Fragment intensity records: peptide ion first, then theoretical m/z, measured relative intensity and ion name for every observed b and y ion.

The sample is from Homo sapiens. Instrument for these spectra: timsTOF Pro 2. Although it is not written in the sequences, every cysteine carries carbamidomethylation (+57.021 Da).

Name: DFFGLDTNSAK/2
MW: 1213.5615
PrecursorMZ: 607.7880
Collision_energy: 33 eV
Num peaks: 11
218.150 20 y2
263.103 13 b2
305.182 21 y3
410.171 20 b3
419.225 31 y4
467.193 30 b4
520.273 30 y5
635.299 100 y6
748.384 48 y7
805.405 88 y8
952.473 34 y9

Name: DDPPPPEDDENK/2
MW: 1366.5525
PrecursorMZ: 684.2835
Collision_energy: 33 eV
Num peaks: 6
390.198 57 y3
425.167 100 b4
620.252 21 y5
748.315 23 b7
943.400 62 y8
1040.453 45 y9

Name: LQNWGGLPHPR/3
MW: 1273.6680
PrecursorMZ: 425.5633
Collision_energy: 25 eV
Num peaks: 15
253.645 17 y4++
272.172 38 y2
338.698 7 y6++
356.193 18 b3
367.209 30 y7++
409.231 27 y3
460.248 30 y8++
506.283 100 y4
542.272 6 b4
581.299 18 y10++
619.367 21 y5
656.315 29 b6
676.389 15 y6
733.410 18 y7
919.490 13 y8

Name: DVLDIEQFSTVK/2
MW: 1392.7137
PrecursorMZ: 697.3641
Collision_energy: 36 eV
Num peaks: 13
215.103 36 b2
328.187 7 b3
347.229 45 y3
434.261 21 y4
443.214 100 b4
556.298 34 b5
581.329 59 y5
709.388 36 y6
838.430 49 y7
951.515 14 y8
960.467 8 b8
1066.542 47 y9
1179.626 14 y10

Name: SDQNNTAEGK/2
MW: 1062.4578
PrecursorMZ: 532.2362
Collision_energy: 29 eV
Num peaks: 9
331.125 36 b3
333.177 48 y3
404.214 77 y4
505.262 57 y5
619.305 100 y6
731.295 18 b7
733.348 39 y7
860.338 49 b8
861.406 74 y8

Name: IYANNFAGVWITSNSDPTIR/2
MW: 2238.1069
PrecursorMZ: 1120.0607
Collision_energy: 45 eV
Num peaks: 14
348.192 47 b3
462.235 84 b4
486.303 94 y4
576.278 96 b5
688.362 100 y6
723.346 25 b6
794.383 20 b7
802.405 41 y7
889.437 47 y8
950.473 20 b9
990.485 49 y9
1103.569 55 y10
1249.636 55 b11
1289.648 47 y11